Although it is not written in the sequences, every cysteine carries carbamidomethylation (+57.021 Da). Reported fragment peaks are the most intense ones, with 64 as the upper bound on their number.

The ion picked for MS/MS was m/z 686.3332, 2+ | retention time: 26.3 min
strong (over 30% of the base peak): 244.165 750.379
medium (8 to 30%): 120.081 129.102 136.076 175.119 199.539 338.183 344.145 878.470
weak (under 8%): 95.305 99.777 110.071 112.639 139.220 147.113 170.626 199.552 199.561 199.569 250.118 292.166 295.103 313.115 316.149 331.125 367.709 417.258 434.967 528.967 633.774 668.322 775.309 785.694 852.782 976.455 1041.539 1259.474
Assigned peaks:
136.076 imm Y
175.119 y1+
292.166 int YK
313.115 b3-H2O+
316.149 int SVE
331.125 b3+
338.183 y2+
750.379 y6+
878.470 y7+
1041.539 y8+
Top hit: ESNYKPSVEYR
Estimated confidence: 99%
Modifications: none | Elemental formula: C60H90N16O21 | Monoisotopic mass: 1370.6466 Da | Intensity explained: 49% | Backbone bonds with an ion: 5 of 10 | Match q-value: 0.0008 | From protein: Rgpr-related (A0A3Q0KKE7) | Protein's organism: Schistosoma mansoni | Residues the ladder does not order: E1-N3, P6-E9

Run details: Sample organism: Schistosoma mansoni. Sample conditions: material: esophageal fragment; time: adult, 45 days after mouse infection. Digest: trypsin.